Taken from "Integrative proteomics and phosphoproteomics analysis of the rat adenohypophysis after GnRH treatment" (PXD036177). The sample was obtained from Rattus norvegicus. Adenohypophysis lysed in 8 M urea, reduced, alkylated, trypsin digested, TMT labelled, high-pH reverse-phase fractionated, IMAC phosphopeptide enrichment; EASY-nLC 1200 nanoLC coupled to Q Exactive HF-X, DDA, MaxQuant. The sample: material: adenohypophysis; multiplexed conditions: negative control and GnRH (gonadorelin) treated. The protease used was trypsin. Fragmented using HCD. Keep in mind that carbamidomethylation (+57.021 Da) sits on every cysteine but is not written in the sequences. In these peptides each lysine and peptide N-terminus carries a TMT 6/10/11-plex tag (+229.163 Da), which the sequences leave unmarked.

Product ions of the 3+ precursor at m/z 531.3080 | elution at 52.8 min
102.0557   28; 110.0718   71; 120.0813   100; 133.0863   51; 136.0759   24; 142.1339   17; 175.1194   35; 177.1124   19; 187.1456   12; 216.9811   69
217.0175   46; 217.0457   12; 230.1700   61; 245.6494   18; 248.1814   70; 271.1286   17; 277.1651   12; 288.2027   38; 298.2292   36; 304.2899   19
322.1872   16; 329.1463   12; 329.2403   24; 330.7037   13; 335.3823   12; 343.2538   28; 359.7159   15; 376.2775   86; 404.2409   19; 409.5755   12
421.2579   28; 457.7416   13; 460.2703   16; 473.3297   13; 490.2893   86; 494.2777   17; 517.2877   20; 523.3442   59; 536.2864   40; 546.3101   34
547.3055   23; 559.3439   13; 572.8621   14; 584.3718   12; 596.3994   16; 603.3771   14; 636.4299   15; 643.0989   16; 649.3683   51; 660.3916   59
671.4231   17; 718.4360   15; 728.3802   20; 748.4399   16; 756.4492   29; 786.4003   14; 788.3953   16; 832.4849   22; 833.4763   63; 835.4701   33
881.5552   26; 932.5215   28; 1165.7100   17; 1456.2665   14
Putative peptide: LM[+15.9949]LGPSVLDVFR, high, 99%
Chemical formula: C70[13C]4H123N16[15N]O19S
Share of listed intensity explained: 32%
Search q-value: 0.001
Observed mass: 1590.902 Da
Cleavage: one end was not made by the enzyme
Fragment annotation:
120.0813	imm(F)
175.1194	y1
230.1700	whole tag
322.1872	y2
343.2538	b1
421.2579	y3
490.2893	b2
536.2864	y4
596.3994	b4-CH4SO
603.3771	b3
649.3683	y5
660.3916	b4
748.4399	y6
835.4701	y7
932.5215	y8